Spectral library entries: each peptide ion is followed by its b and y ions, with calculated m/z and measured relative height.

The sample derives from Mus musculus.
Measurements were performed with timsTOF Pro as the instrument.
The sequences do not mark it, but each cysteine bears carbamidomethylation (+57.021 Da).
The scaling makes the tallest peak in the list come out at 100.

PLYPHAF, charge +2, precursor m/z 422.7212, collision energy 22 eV
    374.18;55 (y3)
    374.21;55 (b3)
    471.24;76 (y4)
    471.26;43 (b4)
    608.32;83 (b5)
    634.30;100 (y5)
    679.36;31 (b6)
    747.38;43 (y6)

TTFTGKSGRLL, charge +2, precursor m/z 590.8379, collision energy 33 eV
    350.17;55 (b3)
    401.29;38 (y3)
    451.22;22 (b4)
    458.31;74 (y4)
    545.34;74 (y5)
    673.44;54 (y6)
    730.46;67 (y7)
    831.50;100 (y8)
    978.57;71 (y9)

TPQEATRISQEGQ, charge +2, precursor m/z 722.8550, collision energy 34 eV
    327.17;57 (b3)
    333.14;72 (y3)
    456.21;22 (b4)
    461.20;62 (y4)
    527.25;63 (b5)
    548.23;54 (y5)
    628.29;61 (b6)
    661.32;100 (y6)
    784.39;68 (b7)
    817.42;41 (y7)
    897.48;82 (b8)
    918.46;77 (y8)
    984.51;69 (b9)
    989.50;48 (y9)

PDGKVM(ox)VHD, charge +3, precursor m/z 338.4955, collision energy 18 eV
    370.17;61 (y3)
    372.19;99 (b7++)
    372.69;100 (y6++)
    440.72;64 (b8++)
    458.71;100 (y8++)
    616.28;67 (y5)
    801.39;27 (y7)

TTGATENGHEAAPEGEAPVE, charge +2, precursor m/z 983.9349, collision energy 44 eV
    344.18;100 (y3)
    415.22;57 (y4)
    432.21;53 (b5)
    544.26;21 (y5)
    675.29;50 (b7)
    732.32;38 (b8)
    827.38;55 (y8)
    869.37;22 (b9)
    898.42;47 (y9)
    1069.45;13 (b11)

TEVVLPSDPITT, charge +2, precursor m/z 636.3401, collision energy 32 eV
    330.17;60 (b3)
    429.23;95 (b4)
    431.25;100 (y4)
    542.32;88 (b5)
    639.37;74 (b6)
    726.40;79 (b7)
    730.36;65 (y7)
    841.43;43 (b8)
    843.45;53 (y8)
    938.48;52 (b9)
    942.51;60 (y9)
    1051.57;43 (b10)